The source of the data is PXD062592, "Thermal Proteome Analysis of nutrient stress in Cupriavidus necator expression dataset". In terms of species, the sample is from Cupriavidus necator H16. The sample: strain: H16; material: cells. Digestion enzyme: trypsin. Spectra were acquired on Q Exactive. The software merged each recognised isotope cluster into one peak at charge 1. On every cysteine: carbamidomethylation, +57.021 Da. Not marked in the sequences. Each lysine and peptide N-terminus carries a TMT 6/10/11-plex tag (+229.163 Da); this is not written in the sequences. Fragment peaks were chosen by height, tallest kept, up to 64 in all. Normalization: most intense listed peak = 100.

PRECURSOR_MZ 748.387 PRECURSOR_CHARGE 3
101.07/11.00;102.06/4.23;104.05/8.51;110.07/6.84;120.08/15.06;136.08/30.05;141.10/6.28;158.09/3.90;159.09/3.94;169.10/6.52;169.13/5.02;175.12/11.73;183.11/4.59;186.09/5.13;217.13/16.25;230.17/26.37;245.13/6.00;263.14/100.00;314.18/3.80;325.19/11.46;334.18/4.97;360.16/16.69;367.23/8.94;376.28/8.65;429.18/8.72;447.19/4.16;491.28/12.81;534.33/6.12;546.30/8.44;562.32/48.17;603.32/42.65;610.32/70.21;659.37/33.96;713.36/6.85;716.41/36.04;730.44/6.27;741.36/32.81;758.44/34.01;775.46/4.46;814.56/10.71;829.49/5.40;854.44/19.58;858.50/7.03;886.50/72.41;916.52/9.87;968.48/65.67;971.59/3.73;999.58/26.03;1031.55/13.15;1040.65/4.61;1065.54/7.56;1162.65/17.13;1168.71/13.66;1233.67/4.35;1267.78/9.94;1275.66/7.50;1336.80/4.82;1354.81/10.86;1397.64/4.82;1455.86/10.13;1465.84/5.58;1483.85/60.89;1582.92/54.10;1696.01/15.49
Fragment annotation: y(1) +R at 175.12 | y(6) at 546.30 | y(7) +G at 603.32 | y(8) +L at 716.41 | y(9) +L at 829.49 | y(10) +S at 916.52 | y(11) +D at 1031.55 | b(1) +H at 367.23 | b(3) +QD at 610.32 | b(4) +M at 741.36 | b(5) +L at 854.44 | b(6) +N at 968.48 | b(7) +P at 1065.54 | y(1)-NH3 at 158.09 | b(10)-NH3 at 1397.64 | a(4) at 713.36 | int. LNP at 325.19 | int. DML at 360.16 | int. PFDS at 447.19 | Q immonium at 101.07 | M immonium at 104.05 | H immonium at 110.07 | F immonium at 120.08 | cleaved tag at 230.17
Peptide candidates:
1. HQDMLNPFDSLLGGGGLSR 99%
Calculated monoisotopic mass: 2242.1367 Da
Matched intensity: 39%
Cleavages seen: 13 of 18
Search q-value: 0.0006
Order not fixed by the main ion series: Q2-D3, G14-S18